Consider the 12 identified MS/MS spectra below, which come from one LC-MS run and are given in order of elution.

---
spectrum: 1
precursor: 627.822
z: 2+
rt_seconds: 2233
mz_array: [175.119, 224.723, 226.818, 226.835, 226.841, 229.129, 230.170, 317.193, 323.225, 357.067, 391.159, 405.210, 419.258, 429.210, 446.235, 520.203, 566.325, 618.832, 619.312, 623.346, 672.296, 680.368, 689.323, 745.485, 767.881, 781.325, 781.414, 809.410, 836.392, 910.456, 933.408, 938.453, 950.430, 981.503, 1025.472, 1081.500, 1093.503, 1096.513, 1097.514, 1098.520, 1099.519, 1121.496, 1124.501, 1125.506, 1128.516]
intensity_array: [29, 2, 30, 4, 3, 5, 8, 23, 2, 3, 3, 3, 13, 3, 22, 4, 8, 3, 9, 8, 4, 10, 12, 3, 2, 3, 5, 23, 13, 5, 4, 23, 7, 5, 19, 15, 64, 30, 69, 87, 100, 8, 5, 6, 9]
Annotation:
- y1 +R, 175.119
- y3 +AA, 317.193
- y4 +Q(deam), 446.235
- y7 +GGE, 689.323
- y8 +F, 836.392
- b1 +(tmtpro)-N, 419.258
- b2 +F, 566.325
- b3 +G, 623.346
- b4 +G, 680.368
- b5 +E, 809.410
- b6 +Q(deam), 938.453
- y2-NH3, 229.129
- y4-NH3, 429.210
- y7-NH3, 672.296
- a5, 781.414
- a6, 910.456
- p-NH3++, 619.312
- int(FGGE), 391.159
Best hit: (tmtpro)-NFGGEQ(deam)AAR [very high, 99%]
Mods: a TMTpro tag on the N-terminus and deamidation on Q6; Order not shown by the fragments: none

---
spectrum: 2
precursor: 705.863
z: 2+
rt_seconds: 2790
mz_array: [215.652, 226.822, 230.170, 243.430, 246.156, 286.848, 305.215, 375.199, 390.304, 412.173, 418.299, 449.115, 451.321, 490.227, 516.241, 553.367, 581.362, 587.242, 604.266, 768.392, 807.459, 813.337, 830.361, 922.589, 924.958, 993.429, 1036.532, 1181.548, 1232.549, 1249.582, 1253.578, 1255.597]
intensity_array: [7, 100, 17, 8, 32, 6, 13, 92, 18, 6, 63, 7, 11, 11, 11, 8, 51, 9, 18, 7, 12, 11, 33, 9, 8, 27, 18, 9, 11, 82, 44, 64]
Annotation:
- y2 +AR, 246.156
- y3 +E, 375.199
- y4 +N(deam), 490.227
- y5 +N, 604.266
- y7 +PE, 830.361
- y8 +Y, 993.429
- b1 +(tmtpro)-L, 418.299
- b2 +Y, 581.362
- b4 +PE, 807.459
- b6 +NN(deam), 1036.532
- y5-NH3, 587.242
- y7-NH3, 813.337
- a1, 390.304
- a2, 553.367
- cleaved tag, 305.215
Best hit: (tmtpro)-LYPENN(deam)EAR [very high, 99%]
Mods: a TMTpro tag on the N-terminus and deamidation on N6; Order not shown by the fragments: P3-E4, A8-R9

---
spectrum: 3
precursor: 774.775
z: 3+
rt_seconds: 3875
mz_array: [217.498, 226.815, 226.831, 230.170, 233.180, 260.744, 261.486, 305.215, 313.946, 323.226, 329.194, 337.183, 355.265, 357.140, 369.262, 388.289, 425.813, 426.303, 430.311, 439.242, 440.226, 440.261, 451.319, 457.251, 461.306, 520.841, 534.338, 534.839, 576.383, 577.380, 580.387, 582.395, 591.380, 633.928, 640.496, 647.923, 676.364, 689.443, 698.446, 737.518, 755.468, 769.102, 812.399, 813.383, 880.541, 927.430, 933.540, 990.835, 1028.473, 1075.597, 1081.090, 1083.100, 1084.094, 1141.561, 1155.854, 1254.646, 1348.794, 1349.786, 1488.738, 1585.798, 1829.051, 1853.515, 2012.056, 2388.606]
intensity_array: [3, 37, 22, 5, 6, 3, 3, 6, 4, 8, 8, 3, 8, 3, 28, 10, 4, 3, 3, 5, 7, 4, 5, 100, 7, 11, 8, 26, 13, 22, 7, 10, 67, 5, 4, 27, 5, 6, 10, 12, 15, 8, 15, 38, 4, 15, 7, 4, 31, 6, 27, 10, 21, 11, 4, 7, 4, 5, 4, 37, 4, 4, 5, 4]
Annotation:
- y3 +GPR, 329.194
- y4 +Q, 457.251
- y8, 813.383
- y9 +N, 927.430
- y10 +T, 1028.473
- y11 +I, 1141.561
- y12 +L, 1254.646
- y14 +SF, 1488.738
- y15 +P, 1585.798
- b1 +(tmtpro)-K(tmtpro), 737.518
- b1++, 369.262
- b3++ +PS, 461.306
- b4++ +F, 534.839
- b5++ +L, 591.380
- b6++ +I, 647.923
- b7++ +T, 698.446
- b8++ +N, 755.468
- b12++, 933.540
- y4-H2O, 439.242
- y4-NH3, 440.226
- b7-H2O++, 689.443
- p-NH3+++, 769.102
- int(PGSN(deam)), 357.140
- cleaved tag, 305.215
Best hit: (tmtpro)-K(tmtpro)PSFLITNPGSN(deam)QGPR [very high, 99%]
Mods: a TMTpro tag on the N-terminus, a TMTpro tag on K1 and deamidation on N12; Order not shown by the fragments: P9-N12, G14-R16

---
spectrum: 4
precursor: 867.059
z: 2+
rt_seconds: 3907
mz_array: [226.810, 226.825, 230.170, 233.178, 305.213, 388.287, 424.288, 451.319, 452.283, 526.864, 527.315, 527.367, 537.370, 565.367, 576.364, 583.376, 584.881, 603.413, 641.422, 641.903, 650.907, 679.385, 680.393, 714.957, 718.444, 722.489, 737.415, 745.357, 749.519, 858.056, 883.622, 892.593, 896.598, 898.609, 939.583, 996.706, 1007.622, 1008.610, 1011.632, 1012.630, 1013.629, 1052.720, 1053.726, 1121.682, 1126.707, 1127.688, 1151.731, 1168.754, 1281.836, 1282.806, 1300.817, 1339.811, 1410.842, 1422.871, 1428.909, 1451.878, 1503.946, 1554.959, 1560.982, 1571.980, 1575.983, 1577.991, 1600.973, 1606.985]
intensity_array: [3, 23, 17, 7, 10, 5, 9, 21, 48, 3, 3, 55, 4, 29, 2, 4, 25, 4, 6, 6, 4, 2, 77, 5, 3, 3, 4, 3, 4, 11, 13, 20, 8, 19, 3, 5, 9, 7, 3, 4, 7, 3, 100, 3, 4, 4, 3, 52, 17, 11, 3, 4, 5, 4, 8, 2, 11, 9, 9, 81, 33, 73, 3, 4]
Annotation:
- y1 +K(tmtpro), 451.319
- y2 +K(tmtpro), 883.622
- y3 +L, 996.706
- y4 +G, 1053.726
- y4++, 527.367
- y5 +N(deam), 1168.754
- y5++, 584.881
- y6 +I, 1281.836
- y6++, 641.422
- b1 +(tmtpro)-F, 452.283
- b2 +I, 565.367
- b3 +N(deam), 680.393
- b4 +G, 737.415
- b6 +LK(tmtpro), 1282.806
- b6++, 641.903
- y5-NH3, 1151.731
- y5-NH3++, 576.364
- a1, 424.288
- a2, 537.370
- p-H2O++, 858.056
- int(GLK(tmtpro)), 603.413
- int(N(deam)GLK(tmtpro)), 718.444
- cleaved tag, 305.213
Best hit: (tmtpro)-FIN(deam)GLK(tmtpro)K(tmtpro) [very high, 99%]
Mods: a TMTpro tag on the N-terminus, deamidation on N3, a TMTpro tag on K6 and a TMTpro tag on K7; Order not shown by the fragments: none

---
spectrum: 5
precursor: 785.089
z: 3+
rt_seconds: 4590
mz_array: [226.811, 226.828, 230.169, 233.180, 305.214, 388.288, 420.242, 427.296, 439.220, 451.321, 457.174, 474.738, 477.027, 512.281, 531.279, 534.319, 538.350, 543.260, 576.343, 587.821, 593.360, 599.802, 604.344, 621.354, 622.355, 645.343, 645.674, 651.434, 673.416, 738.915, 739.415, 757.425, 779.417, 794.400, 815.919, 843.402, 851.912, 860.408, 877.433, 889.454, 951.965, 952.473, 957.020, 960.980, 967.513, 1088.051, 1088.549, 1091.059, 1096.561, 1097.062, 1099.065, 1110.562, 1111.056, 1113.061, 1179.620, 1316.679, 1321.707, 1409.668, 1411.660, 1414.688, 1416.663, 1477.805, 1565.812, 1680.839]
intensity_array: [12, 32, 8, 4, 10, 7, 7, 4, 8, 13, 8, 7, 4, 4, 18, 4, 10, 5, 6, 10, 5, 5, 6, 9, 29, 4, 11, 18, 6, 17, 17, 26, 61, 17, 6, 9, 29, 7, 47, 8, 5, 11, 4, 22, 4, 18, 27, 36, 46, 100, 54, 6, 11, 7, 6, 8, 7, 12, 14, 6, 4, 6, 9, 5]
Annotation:
- y1 +K(tmtpro), 451.321
- y2 +S, 538.350
- y3 +L, 651.434
- y7, 1179.620
- y10++ +ALI, 738.915
- y13++ +GED, 889.454
- y14++ +R, 967.513
- y14+++, 645.343
- b1 +(tmtpro)-D, 420.242
- b2 +R, 576.343
- b5 +GED, 877.433
- b5++, 439.220
- b6++ +A, 474.738
- b7++ +L, 531.279
- b8++ +I, 587.821
- b11++ +IYD(na), 794.400
- b12++ +D, 851.912
- b14++ +LS, 951.965
- b5-NH3, 860.408
- b12-NH3++, 843.402
- p-NH3+++, 779.417
- cleaved tag, 305.214
- y10++ isotope, 739.415
Best hit: (tmtpro)-DRGEDALIIYDDLSK(tmtpro) and a sodium ion in place of a proton (+21.982 Da), position not fixed by the fragments [high, 90%]

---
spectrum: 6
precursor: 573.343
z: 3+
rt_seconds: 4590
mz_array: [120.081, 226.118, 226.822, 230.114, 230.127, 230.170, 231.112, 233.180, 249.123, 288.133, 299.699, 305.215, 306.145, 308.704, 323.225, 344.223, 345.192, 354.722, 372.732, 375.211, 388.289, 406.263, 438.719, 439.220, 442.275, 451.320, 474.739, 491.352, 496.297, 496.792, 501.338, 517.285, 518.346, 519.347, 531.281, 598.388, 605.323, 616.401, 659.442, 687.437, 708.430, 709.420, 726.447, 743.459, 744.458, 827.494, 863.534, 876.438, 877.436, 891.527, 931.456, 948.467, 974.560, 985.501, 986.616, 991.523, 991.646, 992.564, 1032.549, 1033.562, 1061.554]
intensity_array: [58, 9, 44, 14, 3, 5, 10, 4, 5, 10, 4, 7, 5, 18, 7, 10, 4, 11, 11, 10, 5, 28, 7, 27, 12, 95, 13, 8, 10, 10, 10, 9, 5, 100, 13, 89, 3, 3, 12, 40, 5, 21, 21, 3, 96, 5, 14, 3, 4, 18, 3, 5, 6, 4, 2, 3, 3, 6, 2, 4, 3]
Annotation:
- y1 +K(tmtpro), 451.320
- y2 +F, 598.388
- y2++, 299.699
- y3 +Q, 726.447
- y4 +T, 827.494
- y5 +F, 974.560
- b1 +(tmtpro)-T, 406.263
- b2 +L, 519.347
- b3 +P, 616.401
- b4 +A, 687.437
- b5 +G, 744.458
- b6 +F, 891.527
- y3-NH3, 709.420
- b2-H2O, 501.338
- a2, 491.352
- a4, 659.442
- a6, 863.534
- int(PAG), 226.118
- int(TQ), 230.114
- int(FT-H2O), 231.112
- int(FT), 249.123
- int(GFT-H2O), 288.133
- int(GFT), 306.145
- immonium F, 120.081
- cleaved tag, 305.215
Best hit: (tmtpro)-TLPAGFTQFK(tmtpro) [very high, 99%]
Mods: a TMTpro tag on the N-terminus and a TMTpro tag on K10; Order not shown by the fragments: none

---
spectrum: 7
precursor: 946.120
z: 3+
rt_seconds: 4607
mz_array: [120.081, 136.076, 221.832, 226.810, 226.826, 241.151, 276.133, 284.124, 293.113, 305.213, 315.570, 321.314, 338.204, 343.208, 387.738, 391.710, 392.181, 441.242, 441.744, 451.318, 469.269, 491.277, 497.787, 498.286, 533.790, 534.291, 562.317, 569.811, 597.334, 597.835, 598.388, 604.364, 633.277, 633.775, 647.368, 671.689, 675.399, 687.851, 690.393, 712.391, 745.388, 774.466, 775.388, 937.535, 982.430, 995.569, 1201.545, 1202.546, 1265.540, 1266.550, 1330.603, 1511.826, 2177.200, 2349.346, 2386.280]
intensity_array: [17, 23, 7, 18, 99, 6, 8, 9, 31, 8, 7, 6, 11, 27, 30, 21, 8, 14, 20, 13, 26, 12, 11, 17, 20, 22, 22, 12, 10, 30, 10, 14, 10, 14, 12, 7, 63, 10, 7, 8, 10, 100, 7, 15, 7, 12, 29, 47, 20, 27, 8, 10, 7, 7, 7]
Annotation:
- y3 +PAR, 343.208
- y8, 982.430
- y11 +PGE, 1265.540
- y11++, 633.277
- b2 +(tmtpro)-DA, 491.277
- b3 +I, 604.364
- b4 +A, 675.399
- b5 +V, 774.466
- b6 +Y, 937.535
- y11-CH4SO, 1201.545
- int(PGE), 284.124
- int(VYE), 392.181
- immonium F, 120.081
- immonium Y, 136.076
- cleaved tag, 305.213
- y11++ isotope, 633.775
- y11-CH4SO isotope, 1202.546
- y11 isotope, 1266.550
Best hit: (tmtpro)-DAIAVYEAASFQPGEAEM(ox)YEPAR via the M+1 peak [high, 90%]
Mods: a TMTpro tag on the N-terminus and oxidation on M18; Order not shown by the fragments: D1-A2, E7-Q12, P13-E15, A16-E20, P21-R23

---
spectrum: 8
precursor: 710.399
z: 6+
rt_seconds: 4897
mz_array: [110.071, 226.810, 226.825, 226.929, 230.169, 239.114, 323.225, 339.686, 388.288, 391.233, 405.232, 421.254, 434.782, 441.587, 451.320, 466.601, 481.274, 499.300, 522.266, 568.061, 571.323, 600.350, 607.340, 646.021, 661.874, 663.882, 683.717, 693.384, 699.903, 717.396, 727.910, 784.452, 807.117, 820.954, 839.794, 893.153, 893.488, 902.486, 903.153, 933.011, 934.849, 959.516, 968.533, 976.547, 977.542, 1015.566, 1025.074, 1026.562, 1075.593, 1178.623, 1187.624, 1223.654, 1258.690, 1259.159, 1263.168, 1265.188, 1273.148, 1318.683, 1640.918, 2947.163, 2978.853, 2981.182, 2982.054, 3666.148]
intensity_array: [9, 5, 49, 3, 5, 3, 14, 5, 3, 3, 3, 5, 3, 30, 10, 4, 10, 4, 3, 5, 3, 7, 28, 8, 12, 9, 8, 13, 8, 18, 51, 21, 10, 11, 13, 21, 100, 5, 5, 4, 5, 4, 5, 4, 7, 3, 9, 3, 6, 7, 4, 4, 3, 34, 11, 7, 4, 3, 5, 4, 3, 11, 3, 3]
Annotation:
- y4, 522.266
- y5++ +R, 339.686
- y8++ +K(tmtpro)PD, 661.874
- y8+++, 441.587
- y14++, 933.011
- y15++ +A, 968.533
- y15+++, 646.021
- y16++ +I, 1025.074
- y16+++, 683.717
- y17++ +T, 1075.593
- y17+++, 717.396
- y23+++, 934.849
- y25+++ +AG, 977.542
- b2++ +(tmtpro)-MK(tmtpro), 434.782
- b3++ +E, 499.300
- b5++ +TD, 607.340
- b6++ +I, 663.882
- b8++ +AG, 727.910
- b9++ +I, 784.452
- y15-H2O++, 959.516
- b13-H2O++, 976.547
- immonium H, 110.071
Best hit: (tmtpro)-MK(tmtpro)ETDIAGILTSTHTIALVGASDK(tmtpro)PDRPSYR via the M+1 peak [high, 90%]
Mods: a TMTpro tag on the N-terminus, a TMTpro tag on K2 and a TMTpro tag on K24; Order not shown by the fragments: M1-K2, T4-D5, A7-G8, L10-H14, L18-D23, K24-D26, P28-R31

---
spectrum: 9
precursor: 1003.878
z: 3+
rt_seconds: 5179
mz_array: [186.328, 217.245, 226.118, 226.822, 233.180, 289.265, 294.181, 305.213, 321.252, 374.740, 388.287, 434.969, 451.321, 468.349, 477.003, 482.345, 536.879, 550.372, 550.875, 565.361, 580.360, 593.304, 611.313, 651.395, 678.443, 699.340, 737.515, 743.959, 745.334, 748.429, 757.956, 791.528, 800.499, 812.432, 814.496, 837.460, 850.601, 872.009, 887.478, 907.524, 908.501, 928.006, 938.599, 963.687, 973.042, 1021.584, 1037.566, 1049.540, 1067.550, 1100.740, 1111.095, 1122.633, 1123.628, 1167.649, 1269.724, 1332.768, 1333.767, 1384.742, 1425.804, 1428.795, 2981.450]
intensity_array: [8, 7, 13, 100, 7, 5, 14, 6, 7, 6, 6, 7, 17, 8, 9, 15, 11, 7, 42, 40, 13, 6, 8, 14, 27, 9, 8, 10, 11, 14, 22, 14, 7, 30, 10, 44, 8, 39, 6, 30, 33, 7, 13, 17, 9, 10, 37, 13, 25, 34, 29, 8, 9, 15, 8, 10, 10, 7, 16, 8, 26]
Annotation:
- y1 +K(tmtpro), 451.321
- y2 +E, 580.360
- y3 +A, 651.395
- y5 +GE, 837.460
- y6 +A, 908.501
- y7 +I, 1021.584
- y8 +T, 1122.633
- y10 +PL, 1332.768
- b3 +(tmtpro)-M(ox)GW(kyn), 699.340
- b4 +L, 812.432
- b7 +PSA, 1067.550
- y11-H2O, 1428.795
- b4-CH4SO, 748.429
- b7-H2O, 1049.540
- int(PQLGTN), 611.313
- cleaved tag, 305.213
- y8 isotope, 1123.628
- y10 isotope, 1333.767
Best hit: (tmtpro)-M(ox)GW(kyn)LPSAPQLGTNPLTIAGEAEK(tmtpro) [high, 90%]
Mods: a TMTpro tag on the N-terminus, oxidation on M1, oxidation to kynurenine on W3 and a TMTpro tag on K23; Order not shown by the fragments: M1-W3, P5-A7, P8-N13, P14-L15, G19-E20

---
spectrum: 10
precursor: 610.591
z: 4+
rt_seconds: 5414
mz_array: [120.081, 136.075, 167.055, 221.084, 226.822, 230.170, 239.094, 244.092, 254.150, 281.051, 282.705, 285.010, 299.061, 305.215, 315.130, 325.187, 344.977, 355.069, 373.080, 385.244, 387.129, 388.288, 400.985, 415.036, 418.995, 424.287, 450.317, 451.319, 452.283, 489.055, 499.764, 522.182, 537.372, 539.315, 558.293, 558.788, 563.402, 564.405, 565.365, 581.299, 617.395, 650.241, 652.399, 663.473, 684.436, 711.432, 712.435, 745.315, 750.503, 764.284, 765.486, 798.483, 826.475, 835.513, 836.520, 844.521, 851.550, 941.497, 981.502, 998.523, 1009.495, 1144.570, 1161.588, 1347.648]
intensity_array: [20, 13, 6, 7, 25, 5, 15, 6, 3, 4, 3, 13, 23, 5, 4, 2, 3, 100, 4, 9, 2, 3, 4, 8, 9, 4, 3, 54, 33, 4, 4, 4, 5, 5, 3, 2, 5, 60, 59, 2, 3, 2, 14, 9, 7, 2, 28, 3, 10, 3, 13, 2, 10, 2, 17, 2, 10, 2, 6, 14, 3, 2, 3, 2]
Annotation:
- y1 +K(tmtpro), 451.319
- y2 +L, 564.405
- y2++, 282.705
- y3 +V, 663.473
- y4 +S, 750.503
- y5 +T, 851.550
- b1 +(tmtpro)-F, 452.283
- b2 +L, 565.365
- b3 +F, 712.435
- b4 +N, 826.475
- b5 +N(deam), 941.497
- b6 +G, 998.523
- b7 +Y, 1161.588
- b9 +AD, 1347.648
- b6-NH3, 981.502
- b7-NH3, 1144.570
- a1, 424.287
- a2, 537.372
- a3, 684.436
- a4, 798.483
- int(DQ), 244.092
- int(ADQ), 315.130
- immonium F, 120.081
- immonium Y, 136.075
- cleaved tag, 305.215
Best hit: (tmtpro)-FLFNN(deam)GYADQITSVLK(tmtpro) [very high, 98%]
Mods: a TMTpro tag on the N-terminus, deamidation on N5 and a TMTpro tag on K16; Order not shown by the fragments: A8-D9, Q10-I11

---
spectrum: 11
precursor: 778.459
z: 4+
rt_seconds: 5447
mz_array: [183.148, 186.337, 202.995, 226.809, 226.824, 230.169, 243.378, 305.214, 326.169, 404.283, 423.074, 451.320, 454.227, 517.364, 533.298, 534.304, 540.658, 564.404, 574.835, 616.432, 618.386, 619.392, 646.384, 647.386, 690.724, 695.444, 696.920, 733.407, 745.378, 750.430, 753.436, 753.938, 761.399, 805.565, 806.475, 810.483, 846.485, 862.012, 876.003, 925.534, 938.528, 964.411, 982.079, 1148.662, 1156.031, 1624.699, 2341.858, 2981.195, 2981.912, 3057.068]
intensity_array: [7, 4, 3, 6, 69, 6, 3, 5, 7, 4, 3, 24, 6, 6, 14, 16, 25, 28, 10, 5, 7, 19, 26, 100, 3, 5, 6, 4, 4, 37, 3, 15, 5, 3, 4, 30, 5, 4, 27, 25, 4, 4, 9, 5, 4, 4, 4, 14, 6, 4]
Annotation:
- y1 +K(tmtpro), 451.320
- y2 +L, 564.404
- y3 +M, 695.444
- y5 +DQ, 938.528
- y7 +PL, 1148.662
- y7++, 574.835
- b1 +(tmtpro)-V, 404.283
- b2 +L, 517.364
- b3 +V, 616.432
- b5 +N(deam)D, 846.485
- b8++ +K(tmtpro)GG, 696.920
- b9++ +N, 753.938
- b10++ +L, 810.483
- b11++ +M, 876.003
- b12++ +V, 925.534
- b13++ +L, 982.079
- y4-NH3, 806.475
- int(PLD), 326.169
- int(PLDQ), 454.227
- cleaved tag, 305.214
Best hit: (tmtpro)-VLVN(deam)DK(tmtpro)GGNLMVLPLDQMLK(tmtpro) [high, 95%]
Mods: a TMTpro tag on the N-terminus, deamidation on N4, a TMTpro tag on K6 and a TMTpro tag on K20; Order not shown by the fragments: N4-D5, K6-G8, P14-L15, D16-Q17

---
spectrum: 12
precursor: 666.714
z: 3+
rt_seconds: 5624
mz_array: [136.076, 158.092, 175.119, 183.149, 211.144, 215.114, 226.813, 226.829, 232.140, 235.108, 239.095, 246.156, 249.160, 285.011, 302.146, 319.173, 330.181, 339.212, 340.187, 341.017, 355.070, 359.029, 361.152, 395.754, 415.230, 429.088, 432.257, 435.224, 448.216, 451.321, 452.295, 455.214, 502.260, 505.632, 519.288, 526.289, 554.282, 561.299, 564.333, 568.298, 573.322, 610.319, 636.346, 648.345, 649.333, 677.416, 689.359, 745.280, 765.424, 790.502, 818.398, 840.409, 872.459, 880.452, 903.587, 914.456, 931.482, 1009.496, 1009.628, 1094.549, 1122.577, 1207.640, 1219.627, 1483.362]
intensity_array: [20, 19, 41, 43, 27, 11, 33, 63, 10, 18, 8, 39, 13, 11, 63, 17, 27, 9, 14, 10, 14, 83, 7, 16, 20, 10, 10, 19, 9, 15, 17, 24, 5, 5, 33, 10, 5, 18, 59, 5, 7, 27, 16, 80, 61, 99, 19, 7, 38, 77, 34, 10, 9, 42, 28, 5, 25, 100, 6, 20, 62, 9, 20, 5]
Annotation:
- y1 +R, 175.119
- y2 +A, 246.156
- y4 +SD, 448.216
- y5 +L, 561.299
- y6 +Q, 689.359
- y7 +E, 818.398
- y8 +L, 931.482
- y9 +Y, 1094.549
- y10 +L, 1207.640
- b3 +(tmtpro)-TSA, 564.333
- b4 +I, 677.416
- b5 +L, 790.502
- b6 +L, 903.587
- y1-NH3, 158.092
- y8-NH3, 914.456
- immonium Y, 136.076
Best hit: (tmtpro)-TSAILLYLEQLSDAR via the M+1 peak [very high, 99%]
Mods: a TMTpro tag on the N-terminus; Order not shown by the fragments: T1-A3, S12-D13

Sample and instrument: Protease for the digest: trypsin. The mass spectrometer was Orbitrap Fusion Lumos.